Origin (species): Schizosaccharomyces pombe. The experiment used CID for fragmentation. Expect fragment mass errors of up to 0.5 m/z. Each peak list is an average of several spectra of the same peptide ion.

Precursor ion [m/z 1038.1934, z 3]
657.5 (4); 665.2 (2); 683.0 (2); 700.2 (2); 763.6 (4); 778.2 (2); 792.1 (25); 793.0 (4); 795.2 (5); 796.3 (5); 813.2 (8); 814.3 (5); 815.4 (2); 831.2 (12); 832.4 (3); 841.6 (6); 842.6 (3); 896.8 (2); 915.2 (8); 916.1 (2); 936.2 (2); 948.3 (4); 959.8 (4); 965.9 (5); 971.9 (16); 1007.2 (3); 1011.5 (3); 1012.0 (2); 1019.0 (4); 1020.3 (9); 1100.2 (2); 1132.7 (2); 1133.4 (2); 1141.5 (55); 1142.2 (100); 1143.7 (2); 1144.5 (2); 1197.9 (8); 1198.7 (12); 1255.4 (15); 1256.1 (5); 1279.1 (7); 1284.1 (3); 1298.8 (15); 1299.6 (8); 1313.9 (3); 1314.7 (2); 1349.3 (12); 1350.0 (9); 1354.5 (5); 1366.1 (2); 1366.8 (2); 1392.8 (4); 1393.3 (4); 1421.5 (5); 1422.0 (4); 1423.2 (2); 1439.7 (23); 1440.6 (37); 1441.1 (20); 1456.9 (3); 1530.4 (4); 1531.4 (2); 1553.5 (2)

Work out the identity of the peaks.
763.6 y15++, 792.1 y16++ +G, 841.6 y17++ +V, 915.2 y18++ +F, 1141.5 y22++, 1255.4 y24++ +NI, 1298.8 y25++ +S, 1349.3 y26++ +T, 1392.8 y27++ +S, 1421.5 y28++ +G, 1456.9 y29++ +A, 1007.2 b20++, 1440.6 b29++, 831.2 b9+ or y24-H2O+++, 971.9 y19++ or y29+++

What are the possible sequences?
SLAGSTSNIPNELFVGPDGRPLSQNAQGASK (confident)

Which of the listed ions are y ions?
y15, y16, y17, y18, y22, y24, y25, y26, y27, y28 and y29.

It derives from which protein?
Uncharacterized serine-rich protein C18E5.07 (SPBC18E5.07, O94497), residues 20 to 50.

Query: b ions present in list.
b20 and b29.